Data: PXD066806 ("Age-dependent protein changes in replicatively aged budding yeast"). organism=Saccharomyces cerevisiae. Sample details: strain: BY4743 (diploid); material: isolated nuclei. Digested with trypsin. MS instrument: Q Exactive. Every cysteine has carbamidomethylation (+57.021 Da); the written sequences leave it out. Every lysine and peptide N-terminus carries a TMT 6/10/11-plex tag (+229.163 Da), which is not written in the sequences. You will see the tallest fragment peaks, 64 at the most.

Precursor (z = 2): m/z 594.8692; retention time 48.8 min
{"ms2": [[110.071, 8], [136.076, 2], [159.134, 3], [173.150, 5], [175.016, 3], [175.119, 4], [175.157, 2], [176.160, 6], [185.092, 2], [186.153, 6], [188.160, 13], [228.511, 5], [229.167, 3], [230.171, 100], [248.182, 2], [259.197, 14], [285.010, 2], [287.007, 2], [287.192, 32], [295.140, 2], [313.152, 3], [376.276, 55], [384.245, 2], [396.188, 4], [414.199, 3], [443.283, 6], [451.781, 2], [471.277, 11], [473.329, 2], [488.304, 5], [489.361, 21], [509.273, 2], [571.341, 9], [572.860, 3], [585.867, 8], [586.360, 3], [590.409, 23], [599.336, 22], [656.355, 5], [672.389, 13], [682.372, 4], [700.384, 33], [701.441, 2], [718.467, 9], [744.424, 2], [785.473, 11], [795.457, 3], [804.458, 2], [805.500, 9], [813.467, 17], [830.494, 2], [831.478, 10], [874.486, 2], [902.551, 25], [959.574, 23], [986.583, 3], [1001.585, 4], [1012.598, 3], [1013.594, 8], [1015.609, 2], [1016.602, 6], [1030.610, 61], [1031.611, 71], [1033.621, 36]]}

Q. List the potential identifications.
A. GPSQTIK (prob. 99%)

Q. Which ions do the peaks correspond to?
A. whole tag 230.17, a1 259.20, b1 287.19, int. PSQ-H2O 295.14, int. PSQ 313.15, y1 376.28, b2 384.25, int. PSQT 414.20, a3 443.28, y6 2+ 451.78, b3 471.28, y2 489.36, a4 571.34, parent-H2O 2+ 585.87, parent-NH3 2+ 586.36, y3 590.41, b4 599.34, a5 672.39, b5-H2O 682.37, b5 700.38, y4-NH3 701.44, y4 718.47, a6 785.47, b6-H2O 795.46, y5 805.50, b6 813.47, y6 902.55

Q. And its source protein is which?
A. GMP synthase [glutamine-hydrolyzing] (GUA1, P38625), residues 350 to 356.

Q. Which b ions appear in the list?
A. b1, b2, b3, b4, b5 and b6.